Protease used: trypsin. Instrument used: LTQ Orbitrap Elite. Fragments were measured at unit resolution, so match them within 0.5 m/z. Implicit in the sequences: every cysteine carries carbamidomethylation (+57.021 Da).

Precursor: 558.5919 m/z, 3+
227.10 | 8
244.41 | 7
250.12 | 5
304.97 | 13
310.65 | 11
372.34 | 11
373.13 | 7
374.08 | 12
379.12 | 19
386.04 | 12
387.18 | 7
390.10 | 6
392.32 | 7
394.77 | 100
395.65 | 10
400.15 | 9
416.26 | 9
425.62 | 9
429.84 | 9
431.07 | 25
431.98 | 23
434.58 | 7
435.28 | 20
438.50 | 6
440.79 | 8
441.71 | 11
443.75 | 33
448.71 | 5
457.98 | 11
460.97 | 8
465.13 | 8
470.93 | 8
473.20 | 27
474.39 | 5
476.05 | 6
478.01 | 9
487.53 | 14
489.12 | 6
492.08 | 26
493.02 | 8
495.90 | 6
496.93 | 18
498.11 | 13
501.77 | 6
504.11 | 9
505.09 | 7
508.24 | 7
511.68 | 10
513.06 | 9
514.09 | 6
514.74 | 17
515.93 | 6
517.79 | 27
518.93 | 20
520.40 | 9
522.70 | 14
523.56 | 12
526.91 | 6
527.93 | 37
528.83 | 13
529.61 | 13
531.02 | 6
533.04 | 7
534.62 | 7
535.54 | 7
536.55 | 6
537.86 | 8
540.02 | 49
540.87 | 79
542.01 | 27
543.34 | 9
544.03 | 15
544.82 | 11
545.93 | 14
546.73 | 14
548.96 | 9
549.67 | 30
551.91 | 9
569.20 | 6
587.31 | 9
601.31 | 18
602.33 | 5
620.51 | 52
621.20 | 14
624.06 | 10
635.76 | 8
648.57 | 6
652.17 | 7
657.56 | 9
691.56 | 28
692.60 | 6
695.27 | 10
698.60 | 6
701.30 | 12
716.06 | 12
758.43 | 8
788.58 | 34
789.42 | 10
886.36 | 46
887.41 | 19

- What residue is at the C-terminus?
  Lysine, symbol K.

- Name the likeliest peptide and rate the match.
  FGHNEGDEPAFTQPK
Match probability: 0.99

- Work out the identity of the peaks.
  {"y2+": 244.41, "y3+": 372.34, "y7++": 394.77, "b8++": 443.75, "y4+": 473.20, "y4+ M+1": 474.39, "b10++": 527.93, "y5+": 620.51, "y6+": 691.56, "y6+ M+1": 692.60, "b13++": 716.06, "y7+": 788.58, "y7+ M+1": 789.42, "b8+": 886.36, "b8+ M+1": 887.41}